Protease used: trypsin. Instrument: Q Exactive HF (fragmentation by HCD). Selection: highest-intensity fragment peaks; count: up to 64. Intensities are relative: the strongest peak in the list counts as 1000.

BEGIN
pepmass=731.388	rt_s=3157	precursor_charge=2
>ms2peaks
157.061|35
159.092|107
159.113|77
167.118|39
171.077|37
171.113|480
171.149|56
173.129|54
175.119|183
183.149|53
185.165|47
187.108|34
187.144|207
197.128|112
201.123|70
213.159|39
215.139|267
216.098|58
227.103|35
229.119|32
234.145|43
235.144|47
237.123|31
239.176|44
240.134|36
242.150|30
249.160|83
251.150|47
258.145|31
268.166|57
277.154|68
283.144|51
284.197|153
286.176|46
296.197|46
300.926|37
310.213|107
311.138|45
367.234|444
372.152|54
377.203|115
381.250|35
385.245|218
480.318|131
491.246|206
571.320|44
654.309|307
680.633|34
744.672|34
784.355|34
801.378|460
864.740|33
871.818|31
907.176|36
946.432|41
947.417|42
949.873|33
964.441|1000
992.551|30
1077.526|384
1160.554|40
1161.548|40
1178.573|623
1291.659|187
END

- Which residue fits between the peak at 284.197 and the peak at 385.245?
  Difference 101.048, in line with threonine (T) (residue mass 101.048).

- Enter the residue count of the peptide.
  12 residues in total.

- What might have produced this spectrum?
  AVITLYFYNTEK, probability 99%

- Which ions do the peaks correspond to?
  b(2) 171.113, internal-VI-CO 185.165, internal-IT-CO 187.144, internal-IT-H2O 197.128, internal-VI 213.159, internal-IT 215.139, internal-NT 216.098, internal-LY-CO 249.160, y(2)-H2O 258.145, internal-LY 277.154, internal-YF-CO 283.144, b(3) 284.197, internal-YF 311.138, b(4)-H2O 367.234, y(3) 377.203, b(4) 385.245, b(5)-H2O 480.318, y(4) 491.246, y(5) 654.309, y(6)-NH3 784.355, y(6) 801.378, y(7)-H2O 946.432, y(7)-NH3 947.417, y(7) 964.441, y(8) 1077.526, y(9)-H2O 1160.554, y(9)-NH3 1161.548, y(9) 1178.573, y(10) 1291.659

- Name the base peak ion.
  Identity of m/z 964.441: y(7) - the last 7 residues (YFYNTEK), charge 1+.